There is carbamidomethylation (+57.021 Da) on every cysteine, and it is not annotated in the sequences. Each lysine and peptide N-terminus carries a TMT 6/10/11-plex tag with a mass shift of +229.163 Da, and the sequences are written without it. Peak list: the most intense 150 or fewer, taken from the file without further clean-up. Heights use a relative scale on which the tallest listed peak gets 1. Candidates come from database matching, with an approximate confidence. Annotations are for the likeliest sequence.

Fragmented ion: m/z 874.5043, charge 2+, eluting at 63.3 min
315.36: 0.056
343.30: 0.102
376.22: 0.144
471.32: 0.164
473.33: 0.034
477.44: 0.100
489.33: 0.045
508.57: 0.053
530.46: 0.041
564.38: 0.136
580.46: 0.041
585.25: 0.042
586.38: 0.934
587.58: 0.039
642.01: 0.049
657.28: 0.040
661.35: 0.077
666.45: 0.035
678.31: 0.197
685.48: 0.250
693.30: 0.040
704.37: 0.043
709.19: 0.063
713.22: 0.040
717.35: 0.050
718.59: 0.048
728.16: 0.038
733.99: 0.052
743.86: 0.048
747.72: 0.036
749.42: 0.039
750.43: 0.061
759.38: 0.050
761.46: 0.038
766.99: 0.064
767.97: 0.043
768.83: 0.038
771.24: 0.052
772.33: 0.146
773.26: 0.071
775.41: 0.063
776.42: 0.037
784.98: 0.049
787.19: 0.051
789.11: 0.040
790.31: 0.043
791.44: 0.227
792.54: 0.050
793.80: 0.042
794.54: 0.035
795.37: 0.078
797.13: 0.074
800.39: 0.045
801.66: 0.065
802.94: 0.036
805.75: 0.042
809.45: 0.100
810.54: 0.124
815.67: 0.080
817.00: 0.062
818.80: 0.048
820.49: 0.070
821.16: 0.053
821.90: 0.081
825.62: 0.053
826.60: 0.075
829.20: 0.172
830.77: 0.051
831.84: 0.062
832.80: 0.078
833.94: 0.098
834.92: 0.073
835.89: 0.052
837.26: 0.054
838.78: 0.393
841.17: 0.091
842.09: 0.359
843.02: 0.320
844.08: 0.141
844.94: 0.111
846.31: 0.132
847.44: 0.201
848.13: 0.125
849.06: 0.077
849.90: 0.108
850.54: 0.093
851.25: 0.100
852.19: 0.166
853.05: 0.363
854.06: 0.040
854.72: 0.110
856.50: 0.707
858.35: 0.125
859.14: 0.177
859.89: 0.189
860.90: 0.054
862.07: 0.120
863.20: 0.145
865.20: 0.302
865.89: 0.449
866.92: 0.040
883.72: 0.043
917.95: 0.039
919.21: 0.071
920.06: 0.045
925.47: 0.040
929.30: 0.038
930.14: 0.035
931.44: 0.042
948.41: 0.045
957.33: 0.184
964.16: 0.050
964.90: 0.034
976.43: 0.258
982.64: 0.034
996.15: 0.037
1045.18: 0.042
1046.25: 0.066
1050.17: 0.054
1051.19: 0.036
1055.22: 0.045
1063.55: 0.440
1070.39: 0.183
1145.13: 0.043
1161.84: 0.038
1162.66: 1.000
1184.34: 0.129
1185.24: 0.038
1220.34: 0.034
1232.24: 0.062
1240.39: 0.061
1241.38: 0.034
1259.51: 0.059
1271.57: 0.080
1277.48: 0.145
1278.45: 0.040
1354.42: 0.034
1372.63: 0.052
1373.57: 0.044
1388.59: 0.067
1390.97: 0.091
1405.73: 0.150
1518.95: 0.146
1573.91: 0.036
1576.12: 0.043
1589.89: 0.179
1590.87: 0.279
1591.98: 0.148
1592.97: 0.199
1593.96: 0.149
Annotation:
| m/z | ion |
|---|---|
| 315.36 | a1 |
| 343.30 | b1 |
| 376.22 | y1 |
| 471.32 | b2 |
| 477.44 | y2 |
| 564.38 | y3 |
| 586.38 | b3 |
| 587.58 | b3+i |
| 657.28 | a4 |
| 661.35 | y4-NH3 |
| 678.31 | y4 |
| 685.48 | b4 |
| 772.33 | b5 |
| 773.26 | b5+i |
| 791.44 | y5 |
| 792.54 | y5+i |
| 865.89 | precursor-H2O^2 |
| 957.33 | b7 |
| 976.43 | y7 |
| 1063.55 | y8 |
| 1070.39 | b8 |
| 1162.66 | y9 |
| 1271.57 | b10 |
| 1277.48 | y10 |
| 1278.45 | y10+i |
| 1372.63 | b11 |
| 1373.57 | b11+i |
| 1405.73 | y11 |
Matches:
#1 LQDVSGQLNSTK: 99%
Modifications: only the fixed ones
Formula: C69[13C]8H132N18[15N]2O25
Theoretical neutral mass: 1746.9882 Da
Precursor error: +3.4 ppm
Bond coverage: 10 of 11
Organism: Homo sapiens

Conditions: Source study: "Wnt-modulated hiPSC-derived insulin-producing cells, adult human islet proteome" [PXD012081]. Species sampled: Homo sapiens. Recorded for this sample: run type: fraction series; material: hiPSC-derived pancreatic endocrine cells and adult pancreatic islets (mixed in TMT pool); extract: basic pH reversed-phase peptide fraction. The enzyme used for digestion was trypsin. Instrument = Orbitrap Fusion; fragmentation = CID. Fragments were measured at unit resolution, so match them within 0.5 m/z.